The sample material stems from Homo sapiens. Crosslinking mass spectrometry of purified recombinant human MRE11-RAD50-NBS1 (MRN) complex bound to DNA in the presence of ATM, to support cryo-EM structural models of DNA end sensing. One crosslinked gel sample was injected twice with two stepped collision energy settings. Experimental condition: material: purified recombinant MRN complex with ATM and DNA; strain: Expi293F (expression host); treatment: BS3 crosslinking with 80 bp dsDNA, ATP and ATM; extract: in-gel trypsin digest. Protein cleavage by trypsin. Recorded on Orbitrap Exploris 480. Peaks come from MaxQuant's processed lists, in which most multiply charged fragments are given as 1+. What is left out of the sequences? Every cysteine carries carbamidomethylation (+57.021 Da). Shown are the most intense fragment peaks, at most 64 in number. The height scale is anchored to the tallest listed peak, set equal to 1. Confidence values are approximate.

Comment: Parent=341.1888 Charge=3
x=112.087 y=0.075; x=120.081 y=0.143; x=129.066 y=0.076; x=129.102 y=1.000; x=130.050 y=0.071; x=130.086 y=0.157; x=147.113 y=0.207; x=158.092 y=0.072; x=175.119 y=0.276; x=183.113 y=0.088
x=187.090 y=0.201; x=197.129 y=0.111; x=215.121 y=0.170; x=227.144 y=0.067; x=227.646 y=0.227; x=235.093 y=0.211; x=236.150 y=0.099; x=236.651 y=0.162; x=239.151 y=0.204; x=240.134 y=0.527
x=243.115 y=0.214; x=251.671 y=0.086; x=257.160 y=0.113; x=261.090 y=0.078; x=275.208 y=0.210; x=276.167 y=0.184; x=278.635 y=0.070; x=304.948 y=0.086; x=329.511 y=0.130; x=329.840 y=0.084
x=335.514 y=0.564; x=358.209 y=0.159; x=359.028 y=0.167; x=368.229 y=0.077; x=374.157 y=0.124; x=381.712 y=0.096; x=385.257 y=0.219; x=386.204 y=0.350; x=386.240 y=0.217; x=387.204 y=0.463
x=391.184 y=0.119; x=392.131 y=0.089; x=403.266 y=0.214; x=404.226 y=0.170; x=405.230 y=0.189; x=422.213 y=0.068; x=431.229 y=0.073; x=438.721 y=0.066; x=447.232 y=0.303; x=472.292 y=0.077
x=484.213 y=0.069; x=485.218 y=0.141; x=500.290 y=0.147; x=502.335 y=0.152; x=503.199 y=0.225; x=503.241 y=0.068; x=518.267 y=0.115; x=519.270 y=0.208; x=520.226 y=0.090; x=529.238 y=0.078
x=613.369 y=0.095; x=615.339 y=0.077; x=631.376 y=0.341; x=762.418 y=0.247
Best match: KMMEVQKK (confident)
Modifications: none; Elemental formula: C43H80N12O12S2; Monoisotopic mass: 1020.5460 Da; Share of listed intensity explained: 47%; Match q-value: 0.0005; Stretches of unproven order: none
Explained peaks: y1-H2O (129.10), y1-NH3 (130.09), y1 (147.11), b3-H2O 2+ (187.09), b2-NH3 (243.12), y4 2+ (251.67), y2 (275.21), parent-NH3 3+ (335.51), b3-NH3 (374.16), y6 2+ (381.71), y3-H2O (385.26), y3-NH3 (386.24), b3 (391.18), internal MME (392.13), y3 (403.27), y7-NH3 2+ (438.72), y7 2+ (447.23), y4 (502.34), b4-NH3 (503.20), b4 (520.23), y5-H2O (613.37), y5 (631.38), y6 (762.42)